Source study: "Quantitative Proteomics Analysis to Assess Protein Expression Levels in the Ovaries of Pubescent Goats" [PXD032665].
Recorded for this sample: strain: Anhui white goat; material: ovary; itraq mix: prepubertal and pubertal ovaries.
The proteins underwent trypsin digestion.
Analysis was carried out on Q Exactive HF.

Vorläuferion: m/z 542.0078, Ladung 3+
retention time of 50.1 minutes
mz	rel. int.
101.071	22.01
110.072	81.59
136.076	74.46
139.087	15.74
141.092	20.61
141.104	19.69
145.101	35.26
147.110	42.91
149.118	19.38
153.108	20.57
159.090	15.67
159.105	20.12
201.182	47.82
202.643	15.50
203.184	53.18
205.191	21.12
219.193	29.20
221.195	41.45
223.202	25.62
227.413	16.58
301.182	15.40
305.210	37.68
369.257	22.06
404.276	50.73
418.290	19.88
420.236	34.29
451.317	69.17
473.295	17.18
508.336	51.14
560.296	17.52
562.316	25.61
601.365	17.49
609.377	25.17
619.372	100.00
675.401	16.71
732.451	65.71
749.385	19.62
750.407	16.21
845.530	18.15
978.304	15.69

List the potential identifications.
(+304.21)-VSQLLAVTGK(+304.21)
Certainty: 0.99

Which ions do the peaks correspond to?
- b3, 619.372
- y1, 451.317
- b4, 732.451
- y2, 508.336
- b1, 404.276
- tag ion, 305.210
- y3, 609.377
- immonium Q, 101.071
- b5, 845.530
- b3-H2O, 601.365
- b2-H2O, 473.295

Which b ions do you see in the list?
b1, b3, b4 and b5.

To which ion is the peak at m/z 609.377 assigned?
m/z 609.377 = y3; the last 3 residues (TGK), charge 1+.